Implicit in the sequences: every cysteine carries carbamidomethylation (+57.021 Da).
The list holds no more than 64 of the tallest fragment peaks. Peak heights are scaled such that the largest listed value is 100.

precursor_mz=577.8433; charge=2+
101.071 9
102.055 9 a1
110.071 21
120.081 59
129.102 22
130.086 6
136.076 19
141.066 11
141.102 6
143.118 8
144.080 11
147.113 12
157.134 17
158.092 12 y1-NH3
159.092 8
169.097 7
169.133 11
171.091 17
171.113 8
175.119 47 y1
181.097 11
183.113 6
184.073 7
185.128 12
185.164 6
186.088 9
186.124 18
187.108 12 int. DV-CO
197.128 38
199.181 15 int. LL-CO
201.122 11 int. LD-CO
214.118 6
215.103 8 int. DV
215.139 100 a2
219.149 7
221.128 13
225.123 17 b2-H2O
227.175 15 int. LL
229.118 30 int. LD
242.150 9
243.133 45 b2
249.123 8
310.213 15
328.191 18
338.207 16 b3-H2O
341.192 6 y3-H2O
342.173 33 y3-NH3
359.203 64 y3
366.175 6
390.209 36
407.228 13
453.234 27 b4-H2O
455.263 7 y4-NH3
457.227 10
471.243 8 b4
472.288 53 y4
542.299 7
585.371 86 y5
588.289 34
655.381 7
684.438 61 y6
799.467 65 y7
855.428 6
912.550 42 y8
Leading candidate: ELLDVLLPSR 99%
Modified residues: none | Chemical formula: C52H91N13O16 | Error: +1.2 ppm | Explained intensity: 59% | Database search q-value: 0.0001 | Protein: uS12 prolyl 3,4-dihydroxylase (NCU00520, Q7SCL7) | Protein positions: 429-438 | Observed mass: 1153.672 Da | Residues whose order the peaks leave open: E1-L2, P8-S9

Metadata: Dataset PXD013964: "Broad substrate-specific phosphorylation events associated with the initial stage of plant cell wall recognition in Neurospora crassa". This sample is of Neurospora crassa origin. Sample conditions: strain: FGSC 2489; genotype: wild type; medium: Vogel's salts, pre-grown on 2% sucrose; treatment: glucomannodextrins; dose: 2 mM; time: 2 minute. Peptides were produced with trypsin as the protease. Analysis was carried out on Q Exactive.